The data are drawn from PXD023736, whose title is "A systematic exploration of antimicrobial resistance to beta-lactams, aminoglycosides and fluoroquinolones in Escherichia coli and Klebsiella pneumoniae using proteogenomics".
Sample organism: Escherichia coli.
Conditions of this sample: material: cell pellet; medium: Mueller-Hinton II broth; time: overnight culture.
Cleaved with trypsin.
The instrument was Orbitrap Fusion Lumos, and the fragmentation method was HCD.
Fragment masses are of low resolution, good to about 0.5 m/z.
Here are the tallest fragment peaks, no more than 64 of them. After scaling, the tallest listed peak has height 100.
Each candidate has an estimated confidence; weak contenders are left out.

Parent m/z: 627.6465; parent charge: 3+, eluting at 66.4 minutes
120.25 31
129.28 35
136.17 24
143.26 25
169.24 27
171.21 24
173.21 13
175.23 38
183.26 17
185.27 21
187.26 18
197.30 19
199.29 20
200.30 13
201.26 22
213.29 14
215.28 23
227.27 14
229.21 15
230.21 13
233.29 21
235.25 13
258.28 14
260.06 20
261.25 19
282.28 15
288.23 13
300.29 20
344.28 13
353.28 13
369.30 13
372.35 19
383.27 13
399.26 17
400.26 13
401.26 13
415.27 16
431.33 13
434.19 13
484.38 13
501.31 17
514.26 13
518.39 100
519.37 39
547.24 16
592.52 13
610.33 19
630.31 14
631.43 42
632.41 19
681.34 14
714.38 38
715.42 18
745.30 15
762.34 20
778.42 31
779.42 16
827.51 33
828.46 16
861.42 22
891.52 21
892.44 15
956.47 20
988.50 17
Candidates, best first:
1. NDM(+15.99)GLTNVEIM(+15.99)IPFVR	firm, 99%
Chemical formula: C81H133N21O26S2; Calculated monoisotopic mass: 1879.9172 Da; Explained intensity: 37%; Bonds covered: 9 of 15; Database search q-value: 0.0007; Protein match: Phosphoenolpyruvate synthase (ppsA, P23538); Position in protein: 634-649; Residues whose order the peaks leave open: N1-G4, T6-N7, P13-V15
Marked peaks:
175.23 y1+ +R
518.39 y4+ +PFV
631.43 y5+ +I
778.42 y6+ +M(+15.99)
891.52 y7+ +I
434.19 b4+
547.24 b5+ +L
762.34 b7+ +TN
861.42 b8+ +V
431.33 b8++
501.31 y4-NH3+
630.31 b6-H2O+
745.30 b7-NH3+
120.25 imm F
519.37 y4+ isotope
632.41 y5+ isotope
779.42 y6+ isotope
892.44 y7+ isotope